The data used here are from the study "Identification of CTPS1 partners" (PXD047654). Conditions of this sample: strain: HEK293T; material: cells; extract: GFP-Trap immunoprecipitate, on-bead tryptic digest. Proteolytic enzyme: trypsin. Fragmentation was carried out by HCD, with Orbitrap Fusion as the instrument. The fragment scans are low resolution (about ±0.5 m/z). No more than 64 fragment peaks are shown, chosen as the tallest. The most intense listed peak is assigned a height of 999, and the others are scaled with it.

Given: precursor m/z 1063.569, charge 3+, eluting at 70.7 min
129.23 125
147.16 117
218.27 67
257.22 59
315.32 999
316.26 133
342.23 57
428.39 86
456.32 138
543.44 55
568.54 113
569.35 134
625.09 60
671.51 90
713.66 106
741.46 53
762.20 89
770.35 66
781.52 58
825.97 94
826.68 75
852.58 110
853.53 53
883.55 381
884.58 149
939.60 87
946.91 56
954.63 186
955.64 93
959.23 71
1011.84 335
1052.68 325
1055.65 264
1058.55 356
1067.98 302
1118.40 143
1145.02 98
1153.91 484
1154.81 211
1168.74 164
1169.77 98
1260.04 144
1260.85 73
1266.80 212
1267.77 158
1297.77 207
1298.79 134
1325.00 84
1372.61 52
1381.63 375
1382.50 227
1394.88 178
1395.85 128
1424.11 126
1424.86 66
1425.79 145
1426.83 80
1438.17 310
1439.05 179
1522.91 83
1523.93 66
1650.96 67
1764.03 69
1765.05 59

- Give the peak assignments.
    129.23 y1-H2O
  147.16 y1
  218.27 y2
  315.32 y3
  428.39 y4
  568.54 b10-H2O 2+
  671.51 y6
  713.66 y13 2+
  762.20 b13 2+
  770.35 y14 2+
  781.52 b6
  825.97 b14 2+
  852.58 b7
  853.53 b7 M+1
  883.55 y8
  884.58 y8 M+1
  939.60 b8
  946.91 b16 2+
  954.63 y9
  955.64 y9 M+1
  959.23 b25 3+
  1052.68 b9
  1055.65 y10
  1067.98 b18 2+
  1118.40 b19 2+
  1145.02 b20-H2O 2+
  1153.91 b20 2+
  1168.74 y11
  1169.77 y11 M+1
  1260.04 b22 2+
  1266.80 b11
  1267.77 b11 M+1
  1297.77 y12
  1298.79 y12 M+1
  1381.63 b24 2+
  1394.88 b12
  1395.85 b12 M+1
  1425.79 y13
  1426.83 y13 M+1
  1438.17 b25 2+
  1522.91 b13
  1523.93 b13 M+1
  1650.96 b14
  1764.03 b15
  1765.05 b15 M+1

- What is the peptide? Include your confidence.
  VFRTYNASITLQQQLKELTAPDENIPAK, very high, 99%

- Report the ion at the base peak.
  The peak at m/z 315.32 belongs to y3, i.e. the last 3 residues (PAK), charge 1+.

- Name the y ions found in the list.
  y1, y2, y3, y4, y6, y8, y9, y10, y11, y12, y13 and y14.